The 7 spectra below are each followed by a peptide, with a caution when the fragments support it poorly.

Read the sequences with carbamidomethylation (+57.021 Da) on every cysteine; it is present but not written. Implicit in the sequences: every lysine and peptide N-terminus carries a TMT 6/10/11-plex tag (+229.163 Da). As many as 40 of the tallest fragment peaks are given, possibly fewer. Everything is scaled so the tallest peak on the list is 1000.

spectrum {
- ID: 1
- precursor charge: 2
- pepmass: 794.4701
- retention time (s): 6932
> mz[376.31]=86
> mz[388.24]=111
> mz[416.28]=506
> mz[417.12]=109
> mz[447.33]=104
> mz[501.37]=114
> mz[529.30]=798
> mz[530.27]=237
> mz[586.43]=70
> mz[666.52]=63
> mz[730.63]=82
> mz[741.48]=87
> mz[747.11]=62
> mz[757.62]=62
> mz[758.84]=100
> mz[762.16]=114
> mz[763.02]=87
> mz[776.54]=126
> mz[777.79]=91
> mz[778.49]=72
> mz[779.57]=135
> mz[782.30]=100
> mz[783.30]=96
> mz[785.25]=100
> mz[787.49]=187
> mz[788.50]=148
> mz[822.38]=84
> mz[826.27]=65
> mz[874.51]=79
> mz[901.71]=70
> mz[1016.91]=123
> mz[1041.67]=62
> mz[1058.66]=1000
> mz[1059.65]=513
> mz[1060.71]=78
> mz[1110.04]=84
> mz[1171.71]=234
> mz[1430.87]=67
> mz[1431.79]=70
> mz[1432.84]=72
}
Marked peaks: 376.31 (y1 +K); 447.33 (y2 +A); 787.49 (y6); 874.51 (y7 +S); 1058.66 (y9 +PS); 1171.71 (y10 +L); 416.28 (b1 +W); 529.30 (b2 +L); 388.24 (a1); 501.37 (a2); 785.25 (prec-H2O(2+)); 417.12 (b1 M+1); 530.27 (b2 M+1); 1059.65 (y9 M+1)
Top hit: WLPSSPSGVAK as its M+1 isotope
Confidence in the match: secure
Molecular formula: C68[13C]8H121N15[15N]2O19
Calculated mass: 1585.9234 Da
Backbone bonds with an ion: 6 of 10
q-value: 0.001
Protein match: MAX gene-associated protein (MGA, Q8IWI9)

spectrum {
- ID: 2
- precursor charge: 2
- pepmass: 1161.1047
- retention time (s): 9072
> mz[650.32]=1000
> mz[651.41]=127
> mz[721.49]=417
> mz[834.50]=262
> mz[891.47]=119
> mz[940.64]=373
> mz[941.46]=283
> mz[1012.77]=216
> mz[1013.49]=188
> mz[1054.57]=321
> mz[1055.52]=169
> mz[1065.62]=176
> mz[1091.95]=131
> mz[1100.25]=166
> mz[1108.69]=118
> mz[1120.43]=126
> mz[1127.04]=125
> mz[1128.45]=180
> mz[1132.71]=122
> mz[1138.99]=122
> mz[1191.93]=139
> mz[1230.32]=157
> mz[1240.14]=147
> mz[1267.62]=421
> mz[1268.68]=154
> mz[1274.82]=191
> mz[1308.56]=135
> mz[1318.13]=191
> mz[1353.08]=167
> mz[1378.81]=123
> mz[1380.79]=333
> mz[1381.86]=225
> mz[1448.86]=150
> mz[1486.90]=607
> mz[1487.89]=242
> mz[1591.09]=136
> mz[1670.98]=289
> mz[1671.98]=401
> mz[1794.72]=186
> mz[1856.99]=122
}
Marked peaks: 940.64 (y7); 1486.90 (y12); 1670.98 (y14 +AL); 1856.99 (y16 +AD); 650.32 (b4); 721.49 (b5 +A); 834.50 (b6 +L); 891.47 (b7 +G); 1054.57 (b8 +Y); 1267.62 (b10 +VN); 1380.79 (b11 +L); 1591.09 (b13 +PL); 651.41 (b4 M+1); 941.46 (y7 M+1); 1055.52 (b8 M+1); 1268.68 (b10 M+1); 1381.86 (b11 M+1); 1487.89 (y12 M+1)
Top hit: SFADALGYVNLPLTFFCR as its M+1 isotope
Confidence in the match: secure
Molecular formula: C106[13C]4H163N24[15N]O28S
Calculated mass: 2319.1925 Da
Backbone bonds with an ion: 9 of 17
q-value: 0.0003
Protein match: SH3 domain-binding protein 4 (SH3BP4, Q9P0V3)

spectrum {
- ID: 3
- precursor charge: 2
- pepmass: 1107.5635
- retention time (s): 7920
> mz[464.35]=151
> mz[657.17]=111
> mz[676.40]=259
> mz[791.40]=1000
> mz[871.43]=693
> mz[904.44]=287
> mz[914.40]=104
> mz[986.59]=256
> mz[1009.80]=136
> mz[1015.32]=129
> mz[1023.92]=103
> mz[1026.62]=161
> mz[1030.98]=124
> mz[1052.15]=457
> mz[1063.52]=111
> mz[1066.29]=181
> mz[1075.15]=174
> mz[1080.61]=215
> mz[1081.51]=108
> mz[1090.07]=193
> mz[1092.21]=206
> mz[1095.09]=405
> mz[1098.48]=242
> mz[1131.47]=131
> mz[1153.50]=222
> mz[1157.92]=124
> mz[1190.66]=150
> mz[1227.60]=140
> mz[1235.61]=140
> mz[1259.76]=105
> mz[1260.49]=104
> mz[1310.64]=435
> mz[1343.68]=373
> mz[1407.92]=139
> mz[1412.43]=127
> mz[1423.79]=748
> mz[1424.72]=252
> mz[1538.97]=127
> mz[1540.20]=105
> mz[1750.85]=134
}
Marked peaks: 871.43 (y5); 986.59 (y6 +N[+0.9840]); 1310.64 (y9 +PNI); 1423.79 (y10 +I); 1538.97 (y11 +D); 1750.85 (y13 +PD); 464.35 (b2 +YA); 676.40 (b4 +PD); 791.40 (b5 +D); 904.44 (b6 +I); 1343.68 (b10); 1424.72 (y10 M+1)
Top hit: YAPDDIPNIN[+0.9840]STCFK
Confidence in the match: favoured
Could also be: YAPDDIPN[+0.9840]INSTCFK (outside chance)
Protein match: Afadin (AFDN, P55196)

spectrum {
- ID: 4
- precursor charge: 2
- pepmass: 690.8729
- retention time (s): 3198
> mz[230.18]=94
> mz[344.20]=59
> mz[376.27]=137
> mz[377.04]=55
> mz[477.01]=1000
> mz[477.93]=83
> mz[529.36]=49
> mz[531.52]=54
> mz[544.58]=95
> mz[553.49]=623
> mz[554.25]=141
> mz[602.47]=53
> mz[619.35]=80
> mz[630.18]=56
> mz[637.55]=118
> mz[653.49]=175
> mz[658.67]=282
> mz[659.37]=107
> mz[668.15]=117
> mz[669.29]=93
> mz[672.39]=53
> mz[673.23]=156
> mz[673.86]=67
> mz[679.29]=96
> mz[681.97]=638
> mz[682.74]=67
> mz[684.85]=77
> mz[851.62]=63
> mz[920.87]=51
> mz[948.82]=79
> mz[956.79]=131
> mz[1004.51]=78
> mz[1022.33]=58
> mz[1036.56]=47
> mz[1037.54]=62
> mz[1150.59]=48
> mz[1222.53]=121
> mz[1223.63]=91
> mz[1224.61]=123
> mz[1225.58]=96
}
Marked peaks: 376.27 (y1 +K); 619.35 (y3 +NE); 851.62 (y5 +TM); 1036.56 (y7 +GQ); 344.20 (b1 +N); 529.36 (b3 +GQ); 630.18 (b4 +T); 1004.51 (b7 +MNE)
Top hit: NGQTMNEK as its M+1 isotope
Confidence in the match: uncertain

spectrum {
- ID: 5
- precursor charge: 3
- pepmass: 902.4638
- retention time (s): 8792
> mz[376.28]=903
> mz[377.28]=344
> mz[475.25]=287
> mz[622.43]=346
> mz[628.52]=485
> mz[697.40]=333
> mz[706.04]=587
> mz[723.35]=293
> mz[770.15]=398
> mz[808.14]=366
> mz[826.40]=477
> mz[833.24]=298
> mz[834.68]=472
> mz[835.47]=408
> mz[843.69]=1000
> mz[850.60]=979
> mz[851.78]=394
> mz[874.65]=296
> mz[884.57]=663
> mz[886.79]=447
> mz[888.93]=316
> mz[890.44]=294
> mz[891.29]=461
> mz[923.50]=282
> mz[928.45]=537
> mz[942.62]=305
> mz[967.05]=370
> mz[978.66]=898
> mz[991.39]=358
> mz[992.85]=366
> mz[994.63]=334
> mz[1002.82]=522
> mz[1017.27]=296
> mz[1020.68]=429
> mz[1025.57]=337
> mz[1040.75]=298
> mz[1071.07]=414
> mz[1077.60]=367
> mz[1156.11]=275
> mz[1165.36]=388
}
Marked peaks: 376.28 (y1 +K); 475.25 (y2 +V); 622.43 (y3 +F); 850.60 (y5 +PM); 1020.68 (y7 +LG); 1165.36 (y19(2+)); 723.35 (b4); 706.04 (b10(2+)); 808.14 (b12(2+) +GF); 843.69 (b13(2+) +A); 928.45 (b15(2+) +LG); 890.44 (y6-NH3); 1156.11 (y19-H2O(2+)); 851.78 (y5 M+1)
Top hit: FCVSDTEN[+0.9840]NLGFALGPMFVK
Confidence in the match: uncertain
Could also be: FCVSDTENN[+0.9840]LGFALGPMFVK (uncertain)

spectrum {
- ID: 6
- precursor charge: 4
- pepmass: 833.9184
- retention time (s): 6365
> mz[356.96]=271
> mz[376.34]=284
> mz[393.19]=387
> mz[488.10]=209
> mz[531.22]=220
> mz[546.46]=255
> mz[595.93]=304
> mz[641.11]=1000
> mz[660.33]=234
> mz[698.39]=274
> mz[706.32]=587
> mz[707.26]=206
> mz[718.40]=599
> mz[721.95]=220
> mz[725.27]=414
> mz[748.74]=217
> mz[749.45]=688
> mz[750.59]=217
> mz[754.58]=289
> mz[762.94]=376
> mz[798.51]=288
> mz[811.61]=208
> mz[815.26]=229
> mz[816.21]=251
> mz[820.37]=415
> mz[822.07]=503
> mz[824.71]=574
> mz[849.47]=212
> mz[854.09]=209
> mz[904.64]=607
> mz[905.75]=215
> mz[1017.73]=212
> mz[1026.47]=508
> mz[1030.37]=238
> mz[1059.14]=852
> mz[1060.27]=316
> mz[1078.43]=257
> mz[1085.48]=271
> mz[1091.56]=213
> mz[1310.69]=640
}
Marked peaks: 376.34 (y1 +K); 641.11 (y7(2+)); 698.39 (y8(2+) +D); 762.94 (y9(2+) +E); 1310.69 (y18(2+)); 356.96 (b4(2+)); 488.10 (b6(2+) +YV); 531.22 (b7(2+) +S); 595.93 (b8(2+) +E); 660.33 (b9(2+) +E); 725.27 (b10(2+) +E); 904.64 (b13(2+) +EDD); 1026.47 (b15(2+) +ED)
Top hit: NRPDYVSEEEEDDEDFETAVKK as its M+1 isotope
Confidence in the match: secure
Molecular formula: C135[13C]12H226N31[15N]3O53
Calculated mass: 3330.6348 Da
Backbone bonds with an ion: 10 of 21
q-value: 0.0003
Protein match: E3 SUMO-protein ligase RanBP2 (RANBP2, P49792)

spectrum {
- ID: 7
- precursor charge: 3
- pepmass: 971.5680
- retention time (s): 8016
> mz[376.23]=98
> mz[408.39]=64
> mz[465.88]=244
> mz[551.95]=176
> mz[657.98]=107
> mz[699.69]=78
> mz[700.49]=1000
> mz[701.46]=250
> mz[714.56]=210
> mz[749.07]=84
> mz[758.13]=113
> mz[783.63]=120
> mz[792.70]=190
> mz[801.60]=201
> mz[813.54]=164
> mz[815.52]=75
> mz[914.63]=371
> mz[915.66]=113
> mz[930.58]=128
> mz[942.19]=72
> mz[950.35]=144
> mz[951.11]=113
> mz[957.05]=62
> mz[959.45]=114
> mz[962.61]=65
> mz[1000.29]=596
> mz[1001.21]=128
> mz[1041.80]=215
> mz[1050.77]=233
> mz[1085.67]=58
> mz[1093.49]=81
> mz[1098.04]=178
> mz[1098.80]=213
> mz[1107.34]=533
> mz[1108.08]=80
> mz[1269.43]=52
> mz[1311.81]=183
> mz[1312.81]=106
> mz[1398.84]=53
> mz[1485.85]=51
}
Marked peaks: 376.23 (y1 +K); 813.54 (y5); 914.63 (y6 +T); 1311.81 (y10); 1398.84 (y11 +S); 1485.85 (y12 +S); 815.52 (b3 +IKD); 408.39 (b3(2+)); 930.58 (b4 +N[+0.9840]); 465.88 (b4(2+)); 551.95 (b6(2+) +GD); 657.98 (b8(2+) +LV); 714.56 (b9(2+) +L); 758.13 (b10(2+) +S); 801.60 (b11(2+) +S); 950.35 (b14(2+) +PSN); 1000.29 (b15(2+) +V); 1050.77 (b16(2+) +T); 1269.43 (b20(2+)); 1085.67 (b6-NH3); 749.07 (b10-H2O(2+)); 792.70 (b11-H2O(2+)); 1041.80 (b16-H2O(2+)); 700.49 (y4 or b2); 1098.04 (b17-H2O(2+) or y19-H2O(2+)); 1107.34 (y19(2+) or b17(2+)); 915.66 (y6 M+1); 1312.81 (y10 M+1)
Top hit: IKDN[+0.9840]GDLVLSSPSNVTLPQVK
Confidence in the match: probable
Molecular formula: C121[13C]12H225N28[15N]3O40
Calculated mass: 2911.6839 Da
Backbone bonds with an ion: 11 of 20
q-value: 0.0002
Protein match: Glucocorticoid receptor (NR3C1, P04150)

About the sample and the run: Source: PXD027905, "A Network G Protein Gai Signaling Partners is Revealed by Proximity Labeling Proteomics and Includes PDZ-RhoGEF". The sample derives from Homo sapiens. Reduction with DTT, chloroacetamide alkylation, trypsin digestion, C18 desalting, TMT10plex labeling, pooled, high-pH reversed-phase fractionation into 8 fractions; nano-LC C18 50 cm, Orbitrap Fusion, multinotch SPS-MS3 quantitation. Proteins were cut into peptides with trypsin. The measurements used Orbitrap Fusion as the mass spectrometer and CID for fragmentation. MS2 resolution: low (0.5 m/z tolerance).